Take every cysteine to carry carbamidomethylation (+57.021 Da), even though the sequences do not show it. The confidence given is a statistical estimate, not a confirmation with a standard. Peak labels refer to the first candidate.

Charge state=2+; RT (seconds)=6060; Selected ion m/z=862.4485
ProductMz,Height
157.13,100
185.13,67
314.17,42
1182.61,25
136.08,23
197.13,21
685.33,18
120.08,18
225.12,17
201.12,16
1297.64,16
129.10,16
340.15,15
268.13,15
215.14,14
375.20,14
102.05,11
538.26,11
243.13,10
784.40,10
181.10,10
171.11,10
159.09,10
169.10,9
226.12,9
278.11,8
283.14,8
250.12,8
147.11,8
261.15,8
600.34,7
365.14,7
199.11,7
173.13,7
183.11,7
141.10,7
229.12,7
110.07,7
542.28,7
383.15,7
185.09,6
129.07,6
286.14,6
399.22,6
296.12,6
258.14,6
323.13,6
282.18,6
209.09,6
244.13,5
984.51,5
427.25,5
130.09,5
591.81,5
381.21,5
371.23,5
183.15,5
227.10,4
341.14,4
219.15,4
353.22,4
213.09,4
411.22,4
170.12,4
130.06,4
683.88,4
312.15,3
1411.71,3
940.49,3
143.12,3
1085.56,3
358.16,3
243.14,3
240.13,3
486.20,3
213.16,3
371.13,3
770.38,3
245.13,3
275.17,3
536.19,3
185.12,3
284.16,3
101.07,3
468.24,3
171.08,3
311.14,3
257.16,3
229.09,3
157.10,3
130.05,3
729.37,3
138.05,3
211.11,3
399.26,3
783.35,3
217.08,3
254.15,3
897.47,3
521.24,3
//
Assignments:
147.11	y1
261.15	y2
375.20	y3
538.26	y4
685.33	y5
784.40	y6
984.51	y8
1085.56	y9
1182.61	y10
591.81	y10(2+)
1297.64	y11
770.38	y13(2+)
185.13	b2
314.17	b3
427.25	b4
542.28	b5
940.49	b9
129.10	y1-H2O
130.09	y1-NH3
243.14	y2-H2O
244.13	y2-NH3
521.24	y4-NH3
157.13	a2
399.26	a4
171.11	int. PT-CO
173.13	int. SI-CO
181.10	int. PT-H2O
183.11	int. SI-H2O
185.09	int. DP-CO
199.11	int. PT
201.12	int. SI
213.09	int. DP
213.16	int. IV
215.14	int. IE-CO
225.12	int. IE-H2O
229.09	int. NN
229.12	int. ID
243.13	int. IE
250.12	int. YN-CO
268.13	int. PTS-H2O
278.11	int. YN
283.14	int. FY-CO
286.14	int. PTS
311.14	int. FY
340.15	int. EID-H2O
358.16	int. EID
399.22	int. PTSI
102.05	imm(E)
120.08	imm(F)
136.08	imm(Y)
Candidate sequences: {"AIEIDPTSIVFYNNK": 0.99}
Mass error: -0.2 ppm
Cleavages seen: 12 of 14
Protein match: Stress-induced-phosphoprotein 1 (bma-sti-1, A0A0J9Y4X1)
Taxon: Brugia malayi
Precursor neutral mass: 1722.882 Da

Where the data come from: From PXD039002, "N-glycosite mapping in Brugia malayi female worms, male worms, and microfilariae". The sample comes from Brugia malayi. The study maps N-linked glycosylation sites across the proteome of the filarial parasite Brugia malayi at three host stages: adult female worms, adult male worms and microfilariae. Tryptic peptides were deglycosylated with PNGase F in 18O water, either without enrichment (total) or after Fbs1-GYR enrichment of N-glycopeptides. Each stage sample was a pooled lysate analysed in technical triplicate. Sample details: material: microfilariae; time: microfilariae; treatment: PNGase F deglycosylation in 18O water; extract: total tryptic peptides (no enrichment). Digestion: trypsin. Run on Q Exactive, fragmented with HCD.